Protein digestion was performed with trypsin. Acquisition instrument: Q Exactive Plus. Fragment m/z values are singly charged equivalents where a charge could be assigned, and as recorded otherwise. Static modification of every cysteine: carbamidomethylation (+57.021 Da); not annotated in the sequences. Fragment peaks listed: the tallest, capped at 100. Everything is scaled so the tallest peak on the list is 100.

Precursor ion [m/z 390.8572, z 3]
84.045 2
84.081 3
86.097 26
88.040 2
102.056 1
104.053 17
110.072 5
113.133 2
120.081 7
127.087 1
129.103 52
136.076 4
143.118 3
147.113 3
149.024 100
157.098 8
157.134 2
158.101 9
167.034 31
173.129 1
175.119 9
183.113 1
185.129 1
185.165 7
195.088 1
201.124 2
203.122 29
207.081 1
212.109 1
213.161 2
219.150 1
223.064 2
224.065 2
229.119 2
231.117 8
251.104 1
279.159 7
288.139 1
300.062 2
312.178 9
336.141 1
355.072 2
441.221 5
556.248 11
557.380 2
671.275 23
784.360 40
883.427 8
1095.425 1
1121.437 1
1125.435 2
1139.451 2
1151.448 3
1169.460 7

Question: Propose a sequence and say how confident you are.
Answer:
#1 GVMVLDDEHR, 0.99

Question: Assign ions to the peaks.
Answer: imm E-H2O 84.045; imm L/I 86.097; imm D 88.040; imm E 102.056; imm M 104.053; imm H 110.072; a2 129.103; b2 157.098; y1 175.119; internal-VL-CO 185.165; internal-LD-CO 201.124; internal-VM-CO 203.122; y3-H2O^2 212.109; internal-VL 213.161; internal-LD 229.119; internal-VM 231.117; b3 288.139; y2 312.178; y5^2 336.141; y3 441.221; y4 556.248; y5 671.275; y6 784.360; y7 883.427

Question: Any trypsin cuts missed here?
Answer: No missed sites.